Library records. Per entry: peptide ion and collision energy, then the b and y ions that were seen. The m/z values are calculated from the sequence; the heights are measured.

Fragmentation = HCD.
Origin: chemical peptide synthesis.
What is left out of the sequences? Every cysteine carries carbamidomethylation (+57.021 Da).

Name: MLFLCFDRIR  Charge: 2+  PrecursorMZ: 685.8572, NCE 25
	175.119 | 67 y1+
	245.132 | 38 b2+
	288.203 | 15 y2+
	392.200 | 27 b3+
	444.304 | 100 y3+
	927.410 | 38 b7+
	1196.595 | 23 b9+

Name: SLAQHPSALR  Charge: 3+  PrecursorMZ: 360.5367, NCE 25
	175.119 | 5 y1+
	201.123 | 21 b2+
	269.143 | 1 b5++
	272.166 | 14 y5++
	288.203 | 1 y2+
	340.696 | 68 y6++
	359.240 | 2 y3+
	361.185 | 2 b7++
	400.219 | 1 b4+
	404.725 | 4 y7++
	440.243 | 85 y8++
	446.272 | 9 y4+
	496.785 | 10 y9++
	537.278 | 1 b5+
	543.325 | 100 y5+
	634.331 | 1 b6+
	680.384 | 24 y6+
	808.442 | 1 y7+
	879.480 | 1 y8+

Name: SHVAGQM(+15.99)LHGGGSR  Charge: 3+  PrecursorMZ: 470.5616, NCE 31
	175.119 | 15 y1+
	225.098 | 100 b2+
	262.151 | 3 y2+
	285.641 | 16 y6++
	324.167 | 26 b3+
	376.194 | 8 y4+
	395.204 | 3 b4+
	415.701 | 3 y8++
	433.215 | 50 y5+
	452.225 | 3 b5+
	489.235 | 4 b9++
	508.241 | 12 y10++
	543.759 | 33 y11++
	570.274 | 41 y6+
	580.284 | 9 b6+
	593.293 | 16 y12++
	683.358 | 18 y7+
	830.394 | 4 y8+
	1015.474 | 4 y10+

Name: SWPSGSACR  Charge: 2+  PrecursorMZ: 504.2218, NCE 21
	175.119 | 1 y1+
	274.119 | 33 b2+
	367.666 | 100 y7++
	371.171 | 1 b3+
	406.187 | 5 y3+
	460.706 | 1 y8++
	493.219 | 1 y4+
	550.240 | 2 y5+
	637.272 | 3 y6+
	734.325 | 58 y7+

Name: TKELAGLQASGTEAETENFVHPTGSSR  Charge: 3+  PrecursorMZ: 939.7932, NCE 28
	175.119 | 6 y1+
	230.150 | 24 b2+
	359.193 | 17 b3+
	371.186 | 20 y7++
	406.204 | 5 y4+
	420.720 | 4 y8++
	472.277 | 13 b4+
	494.254 | 3 y9++
	507.252 | 4 y5+
	543.314 | 23 b5+
	551.275 | 8 y10++
	600.335 | 5 b6+
	604.305 | 100 y6+
	666.321 | 8 y12++
	713.419 | 17 b7+
	741.364 | 49 y7+
	766.360 | 4 y14++
	794.397 | 4 b16++
	840.432 | 16 y8+
	909.916 | 10 y17++
	912.515 | 9 b9+
	915.939 | 5 b18++
	953.432 | 17 y18++
	987.501 | 5 y9+
	988.951 | 22 y19++
	989.474 | 32 b19++
	999.547 | 5 b10+
	1052.980 | 28 y20++
	1101.544 | 11 y10+
	1107.537 | 13 b21++
	1109.522 | 10 y21++
	1138.033 | 40 y22++
	1173.552 | 32 y23++
	1230.094 | 13 y24++
	1230.586 | 21 y11+
	1294.615 | 19 y25++
	1331.634 | 7 y12+
	1486.738 | 5 b15+

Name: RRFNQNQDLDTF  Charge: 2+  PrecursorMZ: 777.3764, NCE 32
	166.086 | 3 y1+
	267.134 | 5 y2+
	313.210 | 2 b2+
	408.715 | 2 b6++
	472.744 | 4 b7++
	530.258 | 81 b8++
	574.321 | 1 b4+
	586.800 | 4 b9++
	644.313 | 100 b10++
	694.837 | 3 b11++

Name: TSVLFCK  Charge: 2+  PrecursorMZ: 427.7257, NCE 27
	147.113 | 16 y1+
	189.087 | 42 b2+
	288.155 | 8 b3+
	307.143 | 40 y2+
	333.686 | 5 y5++
	401.239 | 1 b4+
	454.212 | 62 y3+
	567.296 | 100 y4+
	666.364 | 86 y5+
	753.396 | 36 y6+

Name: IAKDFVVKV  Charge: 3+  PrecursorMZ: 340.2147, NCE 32
	118.086 | 13 y1+
	185.128 | 4 b2+
	214.629 | 1 b4++
	246.181 | 100 y2+
	313.223 | 1 b3+
	345.250 | 37 y3+
	417.758 | 8 y7++
	428.250 | 7 b4+
	444.318 | 7 y4+
	453.276 | 4 y8++
	575.319 | 6 b5+
	591.386 | 7 y5+
	674.387 | 1 b6+
	706.413 | 18 y6+
	834.508 | 2 y7+

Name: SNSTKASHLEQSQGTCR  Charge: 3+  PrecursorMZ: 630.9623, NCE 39
	202.082 | 100 b2+
	407.196 | 64 b8++
	493.219 | 50 y4+
	687.315 | 50 y12++
	708.309 | 90 y6+
	751.362 | 40 y13++
	801.886 | 35 y14++
	836.368 | 95 y7+
	845.402 | 42 y15++
	965.411 | 87 y8+
	1078.495 | 54 y9+

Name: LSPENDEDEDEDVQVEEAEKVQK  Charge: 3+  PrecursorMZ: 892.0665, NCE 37
	147.113 | 25 y1+
	201.123 | 40 b2+
	275.171 | 35 y2+
	374.240 | 59 y3+
	502.335 | 66 y4+
	631.377 | 40 y5+
	702.414 | 65 y6+
	831.457 | 59 y7+
	960.500 | 100 y8+
	1059.568 | 75 y9+
	1187.627 | 32 y10+
	1286.695 | 11 y11+
	1388.497 | 6 b12+
	1401.722 | 7 y12+
	1645.792 | 6 y14+